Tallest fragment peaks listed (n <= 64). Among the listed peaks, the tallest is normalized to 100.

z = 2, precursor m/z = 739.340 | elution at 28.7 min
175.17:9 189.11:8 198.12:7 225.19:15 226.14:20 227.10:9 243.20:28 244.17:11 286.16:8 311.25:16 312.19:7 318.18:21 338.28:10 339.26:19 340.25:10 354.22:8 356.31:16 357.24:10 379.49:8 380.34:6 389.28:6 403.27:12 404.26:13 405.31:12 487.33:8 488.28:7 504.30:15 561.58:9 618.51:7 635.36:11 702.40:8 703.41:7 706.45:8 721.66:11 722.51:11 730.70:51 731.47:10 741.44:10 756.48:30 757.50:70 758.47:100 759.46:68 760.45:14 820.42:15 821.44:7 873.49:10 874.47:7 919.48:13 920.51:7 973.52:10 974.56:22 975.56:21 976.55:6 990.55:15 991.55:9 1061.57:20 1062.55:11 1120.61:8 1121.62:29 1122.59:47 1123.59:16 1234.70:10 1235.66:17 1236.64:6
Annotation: b2 = 189.11 | b3 = 318.18 | a4 = 389.28 | b5 = 488.28 | y5 = 504.30 | y6 = 635.36 | y7 = 706.45 | precursor-H2O^2 = 730.70 | y8 = 820.42 | y8 13C = 821.44 | y9 = 919.48 | y9 13C = 920.51 | y10-NH3 = 973.52 | b10 = 974.56 | y10 = 990.55 | y10 13C = 991.55 | y11 = 1061.57 | y11 13C = 1062.55
What it could be:
1) MGEVAAVNAMGGNEK [secure]
Modified residues: none
Molecular formula: C59H100N18O22S2
Theoretical neutral mass: 1476.6701 Da
Matched intensity: 24%
Cleavages seen: 9 of 14
Precursor neutral mass: 1476.665 Da
Residues whose order the peaks leave open: M1-G2, G11-K15

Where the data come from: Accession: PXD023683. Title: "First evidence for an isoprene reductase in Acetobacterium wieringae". Conditions of this sample: organism: enrichment culture (Acetobacterium wieringae and Comamonas sp.); material: cells; medium: H2/bicarbonate minimal medium; treatment: isoprene; time: 10 days. The proteins underwent trypsin digestion. These are HCD spectra acquired on Orbitrap Fusion Lumos. Low-resolution MS/MS; allow 0.5 m/z on fragment masses.